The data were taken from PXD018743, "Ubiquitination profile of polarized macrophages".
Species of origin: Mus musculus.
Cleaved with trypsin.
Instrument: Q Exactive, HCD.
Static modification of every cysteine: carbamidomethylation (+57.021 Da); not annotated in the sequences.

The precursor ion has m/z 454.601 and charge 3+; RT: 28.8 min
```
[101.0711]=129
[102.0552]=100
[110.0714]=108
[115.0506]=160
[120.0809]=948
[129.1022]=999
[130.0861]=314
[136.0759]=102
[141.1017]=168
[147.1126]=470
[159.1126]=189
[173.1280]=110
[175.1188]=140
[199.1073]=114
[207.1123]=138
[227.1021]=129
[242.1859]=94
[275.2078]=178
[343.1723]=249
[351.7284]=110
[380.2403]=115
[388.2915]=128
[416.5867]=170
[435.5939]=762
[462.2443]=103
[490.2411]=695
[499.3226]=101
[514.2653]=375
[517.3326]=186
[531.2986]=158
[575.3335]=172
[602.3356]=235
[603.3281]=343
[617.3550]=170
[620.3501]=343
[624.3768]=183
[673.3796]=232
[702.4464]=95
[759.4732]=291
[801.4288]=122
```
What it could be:
1. RGEFIK[GG]EIKK, 0.99
PTMs: a diglycine remnant of ubiquitin on K6
Formula: C61H104N18O17
Intensity explained: 55%
Bonds covered: 7 of 9
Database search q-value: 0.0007
Neutral mass: 1360.781 Da
Residues the ladder does not order: R1-E3
Peaks accounted for: [(102.0552, "immonium E"), (120.0809, "immonium F"), (129.1022, "y1-H2O+"), (130.0861, "y1-NH3+"), (147.1126, "y1+"), (242.1859, "internal IK"), (275.2078, "y2+"), (343.1723, "b3+"), (380.2403, "y5++"), (388.2915, "y3+"), (462.2443, "a4+"), (490.2411, "b4+"), (499.3226, "y4-H2O+"), (517.3326, "y4+"), (575.3335, "a5+"), (603.3281, "b5+"), (759.4732, "y5+")]